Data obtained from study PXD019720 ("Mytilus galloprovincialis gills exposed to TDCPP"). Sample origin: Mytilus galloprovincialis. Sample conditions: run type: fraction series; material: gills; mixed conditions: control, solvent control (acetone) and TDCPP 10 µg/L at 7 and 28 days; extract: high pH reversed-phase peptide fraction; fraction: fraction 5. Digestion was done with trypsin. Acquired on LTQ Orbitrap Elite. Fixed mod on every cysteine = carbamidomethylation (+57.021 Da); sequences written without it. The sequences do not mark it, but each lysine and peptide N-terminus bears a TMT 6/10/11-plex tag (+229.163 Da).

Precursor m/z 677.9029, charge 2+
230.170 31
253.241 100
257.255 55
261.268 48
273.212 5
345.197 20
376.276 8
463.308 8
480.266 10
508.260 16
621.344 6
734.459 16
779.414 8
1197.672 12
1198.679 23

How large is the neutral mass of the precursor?
1353.791 Da, obtained as 2 × (m/z − 1.00728).

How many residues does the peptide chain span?
8 residues.

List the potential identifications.
DYIGTLSK [99%]

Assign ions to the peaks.
cleaved tag = 230.17 | b1 = 345.20 | y5 = 734.46 | b2 = 508.26 | a2 = 480.27 | y2 = 463.31 | y1 = 376.28 | b5 = 779.41 | b3 = 621.34

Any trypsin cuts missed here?
Missed cleavages: none.

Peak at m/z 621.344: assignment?
m/z 621.344 corresponds to b3, i.e. the first 3 residues (DYI), charge 1+.

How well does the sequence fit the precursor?
Theoretical m/z = 677.9028, thus error = +0.2 ppm.

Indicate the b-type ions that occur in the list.
b1, b2, b3 and b5.